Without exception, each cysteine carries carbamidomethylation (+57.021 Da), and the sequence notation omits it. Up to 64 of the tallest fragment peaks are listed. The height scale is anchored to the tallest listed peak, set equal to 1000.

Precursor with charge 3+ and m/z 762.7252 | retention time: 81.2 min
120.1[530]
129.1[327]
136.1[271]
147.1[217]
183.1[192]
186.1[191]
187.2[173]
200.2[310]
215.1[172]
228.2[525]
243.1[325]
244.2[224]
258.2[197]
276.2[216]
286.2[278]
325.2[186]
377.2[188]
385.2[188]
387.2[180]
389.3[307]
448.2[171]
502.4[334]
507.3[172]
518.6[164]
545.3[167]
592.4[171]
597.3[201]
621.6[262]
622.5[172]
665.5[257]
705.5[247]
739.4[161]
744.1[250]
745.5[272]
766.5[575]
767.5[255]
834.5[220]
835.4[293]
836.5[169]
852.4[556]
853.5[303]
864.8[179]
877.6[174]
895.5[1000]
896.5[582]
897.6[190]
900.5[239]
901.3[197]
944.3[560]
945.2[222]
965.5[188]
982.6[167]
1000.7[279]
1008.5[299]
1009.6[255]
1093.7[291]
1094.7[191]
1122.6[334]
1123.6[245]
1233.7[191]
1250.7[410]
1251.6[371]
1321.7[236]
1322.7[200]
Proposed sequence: INFDASGFIAGANIETYLLEK, confident
Calculated mass: 2285.1580 Da
Matched intensity: 60%
Bond coverage: 15 of 20
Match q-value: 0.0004
From protein: Uncharacterized protein (A0A913XA20)
Location: 252-272
Organism: Exaiptasia diaphana
Residues whose order the peaks leave open: I1-N2, F3-G7
Peak identities:
- immonium F, 120.1
- y1-H2O, 129.1
- immonium Y, 136.1
- y1, 147.1
- a2, 200.2
- b2, 228.2
- y2-H2O, 258.2
- y2, 276.2
- y3, 389.3
- y4, 502.4
- y10 2+, 597.3
- y5, 665.5
- b7, 705.5
- y6, 766.5
- y6 iso1, 767.5
- b8-H2O, 834.5
- b8-NH3, 835.4
- b8-NH3 iso1, 836.5
- b8, 852.4
- b8 iso1, 853.5
- y7-H2O, 877.6
- y7, 895.5
- y7 iso1, 896.5
- b9, 965.5
- y8, 1008.5
- y9, 1122.6
- y9 iso1, 1123.6
- y11-NH3, 1233.7
- y11, 1250.7
- y11 iso1, 1251.6
- y12, 1321.7
- y12 iso1, 1322.7

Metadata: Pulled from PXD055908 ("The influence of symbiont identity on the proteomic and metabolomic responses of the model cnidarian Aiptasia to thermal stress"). Sample organism: Exaiptasia diaphana. Digestion enzyme: trypsin. Instrument: Orbitrap Fusion Lumos (fragmentation by HCD). Low-resolution MS/MS; allow 0.5 m/z on fragment masses.